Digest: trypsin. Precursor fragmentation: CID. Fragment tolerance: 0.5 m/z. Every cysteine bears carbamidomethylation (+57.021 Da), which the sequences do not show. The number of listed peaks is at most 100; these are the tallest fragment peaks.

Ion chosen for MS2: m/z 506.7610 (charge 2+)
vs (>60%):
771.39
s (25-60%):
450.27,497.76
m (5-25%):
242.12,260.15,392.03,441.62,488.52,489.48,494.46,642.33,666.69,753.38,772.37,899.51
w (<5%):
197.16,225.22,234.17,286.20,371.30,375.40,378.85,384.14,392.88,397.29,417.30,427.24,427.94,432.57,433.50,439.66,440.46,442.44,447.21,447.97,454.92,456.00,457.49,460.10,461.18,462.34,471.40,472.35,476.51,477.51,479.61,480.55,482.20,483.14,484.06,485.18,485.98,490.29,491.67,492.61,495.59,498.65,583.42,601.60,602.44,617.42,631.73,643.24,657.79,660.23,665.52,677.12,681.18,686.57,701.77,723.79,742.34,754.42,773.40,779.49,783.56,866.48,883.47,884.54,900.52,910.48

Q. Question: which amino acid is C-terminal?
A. Residue: lysine (K).

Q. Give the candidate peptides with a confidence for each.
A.
1. IKEMNYSK: 0.99

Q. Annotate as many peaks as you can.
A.
m/z 242.12: b2
m/z 371.30: b3
m/z 397.29: y3
m/z 450.27: y7^2
m/z 497.76: precursor-H2O^2
m/z 642.33: y5
m/z 643.24: y5 M+1
m/z 753.38: y6-H2O
m/z 771.39: y6
m/z 772.37: y6 M+1
m/z 779.49: b6
m/z 866.48: b7
m/z 899.51: y7
m/z 900.52: y7 M+1

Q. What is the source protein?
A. Thioredoxin (NCTC8317_01881, A0AB74Q5Q8), residues 47 to 54; number of other genes with the same peptide: 6.

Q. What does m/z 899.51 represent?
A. m/z 899.51 is due to y7, that is, the last 7 residues (KEMNYSK), charge 1+.

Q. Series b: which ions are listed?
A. b2, b3, b6 and b7.